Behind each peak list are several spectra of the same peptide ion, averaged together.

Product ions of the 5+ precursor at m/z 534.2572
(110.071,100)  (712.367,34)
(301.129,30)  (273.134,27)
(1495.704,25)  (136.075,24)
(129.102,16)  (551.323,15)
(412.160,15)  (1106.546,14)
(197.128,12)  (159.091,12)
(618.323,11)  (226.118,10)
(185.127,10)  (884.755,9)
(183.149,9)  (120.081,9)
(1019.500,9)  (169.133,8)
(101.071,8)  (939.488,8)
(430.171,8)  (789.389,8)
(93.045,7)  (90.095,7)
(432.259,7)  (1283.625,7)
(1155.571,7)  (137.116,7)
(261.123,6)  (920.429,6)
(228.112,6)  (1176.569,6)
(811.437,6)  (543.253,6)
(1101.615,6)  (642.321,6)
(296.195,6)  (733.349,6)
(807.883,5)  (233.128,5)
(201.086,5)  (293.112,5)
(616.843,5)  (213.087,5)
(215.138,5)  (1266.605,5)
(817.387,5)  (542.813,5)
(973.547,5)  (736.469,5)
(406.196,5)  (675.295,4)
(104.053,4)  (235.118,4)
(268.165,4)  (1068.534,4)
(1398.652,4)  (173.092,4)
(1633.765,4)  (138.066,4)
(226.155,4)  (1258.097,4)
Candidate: HYEIVFM(+15.99)VHPDQSEQVPGMIER(+10.01) 0.60 or HYEIVFMVH(+15.99)PDQSEQVPGMIER(+10.01) 0.35
Species: Escherichia coli
Peak labels under the best match:
185.127 y1
712.367 y6
811.437 y7
939.488 y8
1068.534 y9
1155.571 y10
1283.625 y11
1398.652 y12
1495.704 y13
301.129 b2
430.171 b3
543.253 b4
642.321 b5
789.389 b6
1266.605 y11-NH3
807.883 y14-H2O^2
412.160 b3-H2O
273.134 a2
169.133 int VP-CO
197.128 int VP
213.087 int PD
235.118 int HP
293.112 int YE
406.196 int YEI
101.071 imm(Q)
104.053 imm(M)
110.071 imm(H)
120.081 imm(F)
136.075 imm(Y)

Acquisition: Species sampled: Escherichia coli. The peptide ions were fragmented by HCD.